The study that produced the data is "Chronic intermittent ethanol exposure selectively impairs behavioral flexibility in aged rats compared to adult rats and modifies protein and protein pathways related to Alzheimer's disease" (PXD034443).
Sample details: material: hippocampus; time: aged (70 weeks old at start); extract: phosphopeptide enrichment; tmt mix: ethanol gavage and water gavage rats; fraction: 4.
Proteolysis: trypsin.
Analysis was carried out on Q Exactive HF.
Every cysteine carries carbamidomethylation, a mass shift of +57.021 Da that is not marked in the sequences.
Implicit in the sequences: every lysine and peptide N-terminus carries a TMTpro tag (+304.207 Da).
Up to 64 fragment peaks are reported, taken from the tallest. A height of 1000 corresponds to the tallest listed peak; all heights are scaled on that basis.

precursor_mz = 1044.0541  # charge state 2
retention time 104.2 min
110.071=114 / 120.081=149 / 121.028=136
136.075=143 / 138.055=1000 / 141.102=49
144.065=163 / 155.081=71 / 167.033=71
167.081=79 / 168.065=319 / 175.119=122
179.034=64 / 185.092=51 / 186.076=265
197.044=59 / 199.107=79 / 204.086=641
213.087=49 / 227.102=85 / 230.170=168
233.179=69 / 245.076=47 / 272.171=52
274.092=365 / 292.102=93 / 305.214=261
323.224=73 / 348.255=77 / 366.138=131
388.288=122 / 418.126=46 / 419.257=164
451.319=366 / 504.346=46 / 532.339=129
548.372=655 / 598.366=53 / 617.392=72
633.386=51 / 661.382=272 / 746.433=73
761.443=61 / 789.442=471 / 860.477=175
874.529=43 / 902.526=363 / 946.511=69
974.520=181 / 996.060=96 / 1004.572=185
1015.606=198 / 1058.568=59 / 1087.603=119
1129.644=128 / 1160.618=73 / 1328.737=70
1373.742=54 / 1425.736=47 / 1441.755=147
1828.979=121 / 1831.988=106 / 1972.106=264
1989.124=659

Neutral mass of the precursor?
2086.094 Da, obtained as 2 × (m/z − 1.00728).

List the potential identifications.
NLEQILNGGES(ph)PK
Confidence: 0.99

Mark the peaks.
451.32 y1
548.37 y2
419.26 b1
532.34 b2
661.38 b3
789.44 b4
902.53 b5
1015.61 b6
1129.64 b7
617.39 y3-H3PO4
746.43 y4-H3PO4
860.48 y6-H3PO4
974.52 y7-H3PO4
1087.60 y8-H3PO4
1328.74 y10-H3PO4
1441.76 b11-H3PO4
504.35 a2
633.39 a3
761.44 a4
874.53 a5
305.21 intact tag

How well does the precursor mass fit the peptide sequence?
That is an error of -1.0 ppm, since the calculated m/z is 1044.0551.

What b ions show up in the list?
b1, b2, b3, b4, b5, b6 and b7.

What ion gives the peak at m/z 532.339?
Peak m/z 532.339 -> b2: the first 2 residues (NL), charge 1+.

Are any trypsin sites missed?
Missed cleavages: none.